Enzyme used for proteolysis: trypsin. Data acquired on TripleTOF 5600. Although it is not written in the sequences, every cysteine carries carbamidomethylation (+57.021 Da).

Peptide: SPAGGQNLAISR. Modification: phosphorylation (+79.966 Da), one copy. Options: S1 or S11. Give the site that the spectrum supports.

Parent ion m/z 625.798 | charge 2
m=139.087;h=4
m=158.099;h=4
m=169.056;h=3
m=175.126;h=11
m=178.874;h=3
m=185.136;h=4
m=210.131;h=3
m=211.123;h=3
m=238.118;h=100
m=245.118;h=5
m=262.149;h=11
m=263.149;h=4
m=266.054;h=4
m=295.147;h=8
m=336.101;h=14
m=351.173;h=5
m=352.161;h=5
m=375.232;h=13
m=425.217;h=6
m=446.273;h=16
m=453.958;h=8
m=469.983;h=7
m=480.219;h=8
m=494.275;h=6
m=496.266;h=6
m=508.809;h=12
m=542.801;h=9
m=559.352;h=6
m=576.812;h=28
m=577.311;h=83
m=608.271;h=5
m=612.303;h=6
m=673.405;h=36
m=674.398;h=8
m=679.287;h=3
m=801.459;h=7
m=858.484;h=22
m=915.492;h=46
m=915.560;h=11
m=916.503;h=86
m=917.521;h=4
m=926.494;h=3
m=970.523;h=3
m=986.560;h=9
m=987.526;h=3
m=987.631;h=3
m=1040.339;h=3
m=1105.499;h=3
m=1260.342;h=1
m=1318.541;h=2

Answer: S1 (S(ph)PAGGQNLAISR). S1, not S11, is consistent with y6 at 673.405, y8 at 858.484 and y9 at 915.492.

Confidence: near certain
Ions assigned:
m/z 238.118: b3-H3PO4
m/z 262.149: y2
m/z 336.101: b3
m/z 352.161: b5-H3PO4
m/z 375.232: y3
m/z 446.273: y4
m/z 480.219: b6-H3PO4
m/z 559.352: y5
m/z 576.812: precursor-H3PO4++
m/z 673.405: y6
m/z 801.459: y7
m/z 858.484: y8
m/z 915.492: y9